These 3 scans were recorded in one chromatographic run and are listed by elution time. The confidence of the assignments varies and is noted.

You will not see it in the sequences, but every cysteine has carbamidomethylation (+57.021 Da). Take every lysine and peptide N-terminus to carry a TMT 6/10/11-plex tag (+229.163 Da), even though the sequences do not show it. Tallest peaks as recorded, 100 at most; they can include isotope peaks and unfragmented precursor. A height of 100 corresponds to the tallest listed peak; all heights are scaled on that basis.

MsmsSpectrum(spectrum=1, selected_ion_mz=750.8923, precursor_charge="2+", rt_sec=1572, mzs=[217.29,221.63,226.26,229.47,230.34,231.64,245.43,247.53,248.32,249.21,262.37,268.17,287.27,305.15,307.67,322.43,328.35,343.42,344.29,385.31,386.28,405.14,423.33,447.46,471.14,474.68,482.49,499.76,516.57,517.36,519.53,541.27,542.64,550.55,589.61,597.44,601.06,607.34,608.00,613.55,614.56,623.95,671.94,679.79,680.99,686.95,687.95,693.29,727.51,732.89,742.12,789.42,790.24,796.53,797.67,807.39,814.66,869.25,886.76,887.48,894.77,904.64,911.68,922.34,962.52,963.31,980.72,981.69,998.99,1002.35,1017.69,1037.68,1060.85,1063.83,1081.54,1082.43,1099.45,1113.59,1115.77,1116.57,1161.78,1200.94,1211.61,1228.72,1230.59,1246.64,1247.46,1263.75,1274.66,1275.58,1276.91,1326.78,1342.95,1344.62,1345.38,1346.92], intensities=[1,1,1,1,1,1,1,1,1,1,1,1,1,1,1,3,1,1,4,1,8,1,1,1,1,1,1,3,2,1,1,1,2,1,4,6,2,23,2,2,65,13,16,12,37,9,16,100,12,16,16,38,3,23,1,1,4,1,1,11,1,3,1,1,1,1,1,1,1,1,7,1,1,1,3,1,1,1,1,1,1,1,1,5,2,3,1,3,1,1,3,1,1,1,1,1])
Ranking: {"RIDIS(+79.97)PSTFR": "60%", "RIDISPS(+79.97)TFR": "25%", "RIDISPST(+79.97)FR": "15%"}
Localization is not certain.
Fragment annotation under the best match: 322.43: y2, 386.28: b1, 597.44: b3-17, 607.34: y5, 614.56: b3, 727.51: b4, 742.12: parent-18^2, 789.42: y7-98, 790.24: y7-98 13C, 796.53: b5-98, 797.67: b5-98 13C, 887.48: y7, 904.64: y8-98, 1017.69: y9-98, 1081.54: b8-98, 1082.43: b8-98 13C, 1228.72: b9-98

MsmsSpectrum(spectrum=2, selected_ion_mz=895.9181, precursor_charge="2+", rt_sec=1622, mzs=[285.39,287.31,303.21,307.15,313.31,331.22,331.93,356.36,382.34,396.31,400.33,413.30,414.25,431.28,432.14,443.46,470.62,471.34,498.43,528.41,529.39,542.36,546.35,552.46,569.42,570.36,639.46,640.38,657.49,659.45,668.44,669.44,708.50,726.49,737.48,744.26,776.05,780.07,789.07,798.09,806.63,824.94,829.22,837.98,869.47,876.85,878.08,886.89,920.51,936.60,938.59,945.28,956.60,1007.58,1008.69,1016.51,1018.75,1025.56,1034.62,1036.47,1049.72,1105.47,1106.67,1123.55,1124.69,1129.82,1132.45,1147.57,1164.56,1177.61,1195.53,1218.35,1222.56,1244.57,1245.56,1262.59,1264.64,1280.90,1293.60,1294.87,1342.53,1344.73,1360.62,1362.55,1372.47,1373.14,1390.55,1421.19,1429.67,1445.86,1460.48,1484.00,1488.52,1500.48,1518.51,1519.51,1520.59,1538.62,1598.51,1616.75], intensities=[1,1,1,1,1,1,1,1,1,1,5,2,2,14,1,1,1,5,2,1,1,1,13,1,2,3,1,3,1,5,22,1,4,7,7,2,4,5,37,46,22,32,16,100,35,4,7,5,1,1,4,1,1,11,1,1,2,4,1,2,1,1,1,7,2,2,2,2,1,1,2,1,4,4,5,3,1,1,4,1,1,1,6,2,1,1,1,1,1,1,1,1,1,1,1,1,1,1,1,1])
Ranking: {"TS(+79.97)AVSS(+79.97)PLLDQQR": "95%"}
Fragment annotation: 400.33: b2-98, 431.28: y3, 432.14: y3 13C, 471.34: b3-98, 498.43: b2, 546.35: y4, 570.36: b4-98, 640.38: a4, 657.49: b5-98, 659.45: y5, 668.44: b4, 669.44: b4 13C, 737.48: b5-18, 869.47: y7, 886.89: parent-18^2, 938.59: y8-98, 1025.56: y9-98, 1036.47: y8, 1123.55: y9, 1124.69: y10-98, 1132.45: b8, 1147.57: b9-98, 1222.56: y10, 1245.56: b9, 1262.59: b10-98, 1293.60: y11, 1360.62: b10

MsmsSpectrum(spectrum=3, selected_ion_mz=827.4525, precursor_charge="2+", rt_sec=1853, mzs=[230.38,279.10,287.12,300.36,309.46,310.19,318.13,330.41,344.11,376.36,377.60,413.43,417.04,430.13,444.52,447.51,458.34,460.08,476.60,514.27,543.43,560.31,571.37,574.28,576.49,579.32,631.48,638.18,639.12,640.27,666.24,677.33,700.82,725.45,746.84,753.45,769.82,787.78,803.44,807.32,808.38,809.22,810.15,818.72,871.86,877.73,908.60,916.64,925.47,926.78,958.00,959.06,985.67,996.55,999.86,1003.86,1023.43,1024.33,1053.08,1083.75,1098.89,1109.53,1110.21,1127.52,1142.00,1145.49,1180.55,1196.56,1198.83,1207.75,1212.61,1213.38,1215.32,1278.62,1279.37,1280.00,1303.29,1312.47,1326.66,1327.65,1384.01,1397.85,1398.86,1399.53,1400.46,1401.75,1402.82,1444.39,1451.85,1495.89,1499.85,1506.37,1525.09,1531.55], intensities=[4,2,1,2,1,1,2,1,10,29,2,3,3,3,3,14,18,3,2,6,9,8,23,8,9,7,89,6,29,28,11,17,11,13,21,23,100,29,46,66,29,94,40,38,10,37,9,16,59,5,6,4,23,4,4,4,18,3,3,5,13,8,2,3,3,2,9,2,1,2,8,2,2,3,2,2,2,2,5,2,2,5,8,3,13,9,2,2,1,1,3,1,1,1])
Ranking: {"NNLS(+79.97)LGDALAK": "99%"}
Fragment annotation: 376.36: y1, 447.51: y2, 458.34: b2, 543.43: a3 or y3-17, 560.31: y3, 571.37: b3, 631.48: y4, 753.45: b5-98, 803.44: y6, 818.72: parent-18^2, 908.60: b6, 916.64: y7, 925.47: b7-98, 985.67: y8-98, 996.55: b8-98, 1023.43: b7, 1024.33: b7 13C, 1083.75: y8, 1109.53: b9-98, 1207.75: b9, 1278.62: b10

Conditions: Sampled organism(s): Homo sapiens. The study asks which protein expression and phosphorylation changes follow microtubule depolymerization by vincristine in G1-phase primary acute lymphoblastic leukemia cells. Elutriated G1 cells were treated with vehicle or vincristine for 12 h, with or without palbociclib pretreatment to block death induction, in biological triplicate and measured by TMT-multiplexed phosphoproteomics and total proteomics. Conditions of this sample: strain: ALL-5 primary acute lymphoblastic leukemia cells; material: cells (G1 phase, elutriated); health: acute lymphoblastic leukemia; medium: Iscove's Modified Dulbecco's Medium with supplements; extract: phosphopeptide enriched (TiO2 and Fe-NTA). The digestion used trypsin. Acquired on Orbitrap Fusion Lumos. The fragment scans are low resolution (about ±0.5 m/z).